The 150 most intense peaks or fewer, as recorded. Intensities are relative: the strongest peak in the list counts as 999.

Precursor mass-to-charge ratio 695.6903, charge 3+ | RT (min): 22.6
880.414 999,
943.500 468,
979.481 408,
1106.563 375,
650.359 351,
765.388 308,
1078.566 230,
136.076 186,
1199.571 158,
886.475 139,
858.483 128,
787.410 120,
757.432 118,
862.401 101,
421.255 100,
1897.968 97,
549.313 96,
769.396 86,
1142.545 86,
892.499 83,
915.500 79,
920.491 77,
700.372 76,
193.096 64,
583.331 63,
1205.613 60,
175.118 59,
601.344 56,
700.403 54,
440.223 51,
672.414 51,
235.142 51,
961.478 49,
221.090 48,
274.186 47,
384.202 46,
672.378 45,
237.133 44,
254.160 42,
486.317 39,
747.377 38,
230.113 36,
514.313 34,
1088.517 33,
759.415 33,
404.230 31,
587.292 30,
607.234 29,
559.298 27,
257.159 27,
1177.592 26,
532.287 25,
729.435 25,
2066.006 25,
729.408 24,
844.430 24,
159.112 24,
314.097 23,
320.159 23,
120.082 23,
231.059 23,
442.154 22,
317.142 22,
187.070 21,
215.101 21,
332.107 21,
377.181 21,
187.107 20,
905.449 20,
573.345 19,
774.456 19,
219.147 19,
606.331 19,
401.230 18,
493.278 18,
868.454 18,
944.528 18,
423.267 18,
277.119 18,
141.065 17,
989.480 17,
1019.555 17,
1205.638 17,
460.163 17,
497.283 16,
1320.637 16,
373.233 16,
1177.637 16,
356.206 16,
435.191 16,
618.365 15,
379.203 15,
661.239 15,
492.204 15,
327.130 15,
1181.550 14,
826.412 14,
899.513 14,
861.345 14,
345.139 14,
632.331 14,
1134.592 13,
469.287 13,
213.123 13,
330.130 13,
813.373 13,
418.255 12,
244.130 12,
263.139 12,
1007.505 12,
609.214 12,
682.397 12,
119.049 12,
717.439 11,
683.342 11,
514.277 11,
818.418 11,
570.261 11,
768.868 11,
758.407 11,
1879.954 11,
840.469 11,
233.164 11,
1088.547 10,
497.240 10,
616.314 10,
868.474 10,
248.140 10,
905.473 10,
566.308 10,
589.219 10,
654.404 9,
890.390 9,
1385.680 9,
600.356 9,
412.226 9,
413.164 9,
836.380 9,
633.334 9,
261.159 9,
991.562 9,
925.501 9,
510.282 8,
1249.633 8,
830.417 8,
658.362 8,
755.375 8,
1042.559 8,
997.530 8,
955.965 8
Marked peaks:
y(1): 175.118
y(2): 274.186
y(3): 421.255
y(4): 549.313
y(5): 650.359
y(6): 765.388
y(7): 880.414
y(8): 979.481
y(9): 1142.545
y(10): 1199.571
y(12): 1385.680
b(2): 187.070
b(4): 440.223
b(5): 587.292
b(6): 700.372
b(7): 787.410
b(8): 886.475
b(9): 943.500
b(10): 1106.563
b(11): 1205.638
b(12): 1320.637
b(14)^2: 768.868
b(17)^2: 955.965
y(2)-NH3: 257.159
y(3)-NH3: 404.230
y(4)-NH3: 532.287
y(6)-H2O: 747.377
y(7)-H2O: 862.401
y(8)-H2O: 961.478
y(10)-H2O: 1181.550
b(5)-NH3: 570.261
b(6)-NH3: 683.342
b(7)-H2O: 769.396
b(8)-H2O: 868.454
b(9)-H2O: 925.501
b(10)-H2O: 1088.547
a(4): 412.226
a(5): 559.298
a(6): 672.378
a(7): 759.415
a(8): 858.483
a(9): 915.500
a(10): 1078.566
a(11): 1177.637
SV-CO internal: 159.112
SV internal: 187.107
GY-CO internal: 193.096
VD internal: 215.101
GY internal: 221.090
TQ internal: 230.113
DD internal: 231.059
FI-CO internal: 233.164
YV-CO internal: 235.142
SVG internal: 244.130
PR internal: 254.160
FI internal: 261.159
YV internal: 263.139
DDT-H2O internal: 314.097
VGY internal: 320.159
DTQ-H2O internal: 327.130
VDD internal: 330.130
DDT internal: 332.107
DTQ internal: 345.139
TQF internal: 377.181
PRF internal: 401.230
DDTQ internal: 460.163
DTQF internal: 492.204
PRFI internal: 514.313
PRFIS internal: 601.344
imm. F: 120.082
imm. Y: 136.076
First choice: GEPRFISVGYVDDTQFVR, 0.99
Modifications: none | Molecular formula: C94H141N25O29 | Theoretical neutral mass: 2084.0327 Da | Intensity explained: 77% | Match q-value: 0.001

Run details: Derived from Homo sapiens. Experimental condition: run type: fraction series; strain: IHW09061; material: HLA-homozygous B lymphoblastoid cells; medium: RPMI with 15% fetal bovine serum and sodium pyruvate; extract: HLA-DQ-bound peptides (SPVL3 antibody affinity eluate); fraction: RP-HPLC fraction 23. Keep in mind that nobody digested this sample with a protease before measuring it. Instrument: TripleTOF 5600.